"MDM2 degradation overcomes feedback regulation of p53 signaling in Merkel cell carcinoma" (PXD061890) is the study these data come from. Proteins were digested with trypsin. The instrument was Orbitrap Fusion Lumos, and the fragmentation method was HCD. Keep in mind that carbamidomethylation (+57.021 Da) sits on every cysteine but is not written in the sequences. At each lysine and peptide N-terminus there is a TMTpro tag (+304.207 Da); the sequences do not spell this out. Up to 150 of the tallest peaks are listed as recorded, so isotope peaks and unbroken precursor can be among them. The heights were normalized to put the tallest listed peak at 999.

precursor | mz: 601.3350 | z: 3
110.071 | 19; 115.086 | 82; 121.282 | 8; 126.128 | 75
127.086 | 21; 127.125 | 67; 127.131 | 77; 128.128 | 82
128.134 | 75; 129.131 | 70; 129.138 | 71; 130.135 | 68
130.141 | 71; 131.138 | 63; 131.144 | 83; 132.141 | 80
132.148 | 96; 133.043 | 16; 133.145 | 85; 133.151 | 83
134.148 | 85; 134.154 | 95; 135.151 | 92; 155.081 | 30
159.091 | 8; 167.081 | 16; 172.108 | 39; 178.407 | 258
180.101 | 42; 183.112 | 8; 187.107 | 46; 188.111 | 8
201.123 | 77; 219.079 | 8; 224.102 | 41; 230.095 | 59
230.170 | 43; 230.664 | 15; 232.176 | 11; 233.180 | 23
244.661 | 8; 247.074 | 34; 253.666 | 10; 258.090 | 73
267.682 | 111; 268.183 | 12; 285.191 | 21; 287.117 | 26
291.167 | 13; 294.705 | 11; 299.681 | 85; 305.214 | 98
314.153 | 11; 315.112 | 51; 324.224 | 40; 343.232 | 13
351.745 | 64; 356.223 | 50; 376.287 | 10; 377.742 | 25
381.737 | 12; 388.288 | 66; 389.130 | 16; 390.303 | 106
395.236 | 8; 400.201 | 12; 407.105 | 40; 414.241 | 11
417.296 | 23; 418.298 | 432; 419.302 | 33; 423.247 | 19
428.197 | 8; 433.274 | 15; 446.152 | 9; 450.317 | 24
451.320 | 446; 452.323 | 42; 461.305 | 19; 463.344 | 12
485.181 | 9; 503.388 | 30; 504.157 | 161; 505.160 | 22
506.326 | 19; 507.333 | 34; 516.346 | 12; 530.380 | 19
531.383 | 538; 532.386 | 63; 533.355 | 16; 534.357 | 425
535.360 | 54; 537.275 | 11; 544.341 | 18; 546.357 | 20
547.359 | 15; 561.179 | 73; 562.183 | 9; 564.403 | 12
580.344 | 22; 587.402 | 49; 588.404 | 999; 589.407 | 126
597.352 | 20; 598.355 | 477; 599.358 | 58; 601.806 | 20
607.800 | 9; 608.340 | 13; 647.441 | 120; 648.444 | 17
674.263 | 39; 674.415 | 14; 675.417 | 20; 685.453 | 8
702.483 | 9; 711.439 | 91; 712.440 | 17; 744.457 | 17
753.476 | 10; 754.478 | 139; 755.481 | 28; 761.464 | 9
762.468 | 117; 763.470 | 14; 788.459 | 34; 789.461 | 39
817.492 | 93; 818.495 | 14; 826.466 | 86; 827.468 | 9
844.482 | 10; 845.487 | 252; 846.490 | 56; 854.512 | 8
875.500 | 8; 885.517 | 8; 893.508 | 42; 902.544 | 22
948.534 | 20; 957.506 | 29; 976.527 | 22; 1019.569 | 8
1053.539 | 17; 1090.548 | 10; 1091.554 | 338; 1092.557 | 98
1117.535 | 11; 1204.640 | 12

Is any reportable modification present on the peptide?
Yes. To report: oxidation on M9.

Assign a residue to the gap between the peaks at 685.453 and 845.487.
The peaks are 160.034 apart, matching cysteine (C) with carbamidomethylation with residue mass 160.031.

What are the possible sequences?
LLGPCMDIM[Oxidation]K
Probability correct: 99%

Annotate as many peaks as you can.
126.128 is reporter, 127.086 is internal GP-CO, 127.125 is reporter, 127.131 is reporter, 128.128 is reporter, 128.134 is reporter, 129.131 is reporter, 129.138 is reporter, 130.135 is reporter, 130.141 is reporter, 131.138 is reporter, 131.144 is reporter, 132.141 is reporter, 132.148 is reporter, 133.043 is imm(C(cam)), 133.145 is reporter, 133.151 is reporter, 134.148 is reporter, 134.154 is reporter, 135.151 is reporter, 155.081 is internal GP, 219.079 is internal MD-CO, 230.095 is internal PC-CO, 247.074 is internal MD, 258.090 is internal PC, 267.682 is y2-CH4SO^2+, 268.183 is y2-CH4SO^2+ M+1, 291.167 is y2-NH3^2+, 299.681 is y2^2+, 305.214 is cleaved tag, 315.112 is internal GPC, 324.224 is y3-CH4SO^2+, 356.223 is y3^2+, 389.130 is internal PCM, 390.303 is a1, 407.105 is internal CMD, 418.298 is b1, 419.302 is b1 M+1, 428.197 is internal LGPC, 446.152 is internal GPCM, 451.320 is y1, 452.323 is y1 M+1, 503.388 is a2, 504.157 is internal PCMD, 505.160 is internal PCMD M+1, 531.383 is b2, 532.386 is b2 M+1, 534.357 is y2-CH4SO, 535.360 is y2-CH4SO M+1, 580.344 is y2-H2O, 588.404 is b3, 589.407 is b3 M+1, 598.355 is y2, 599.358 is y2 M+1, 607.800 is y7^2+, 647.441 is y3-CH4SO, 648.444 is y3-CH4SO M+1, 685.453 is b4, 711.439 is y3, 712.440 is y3 M+1, 762.468 is y4-CH4SO, 763.470 is y4-CH4SO M+1, 817.492 is a5, 818.495 is a5 M+1, 826.466 is y4, 827.468 is y4 M+1, 845.487 is b5, 846.490 is b5 M+1, 893.508 is y5-CH4SO, 948.534 is a6, 957.506 is y5, 976.527 is b6, 1053.539 is y6-CH4SO, 1091.554 is b7, 1092.557 is b7 M+1, 1117.535 is y6, 1204.640 is b8

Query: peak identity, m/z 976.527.
That peak, m/z 976.527, is b6: the first 6 residues (LLGPCM), charge 1+.

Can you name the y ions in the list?
y1, y2, y3, y4, y5, y6 and y7.

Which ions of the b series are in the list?
b1, b2, b3, b4, b5, b6, b7 and b8.

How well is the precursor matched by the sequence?
The expected m/z is 601.3338, making the error +1.9 ppm.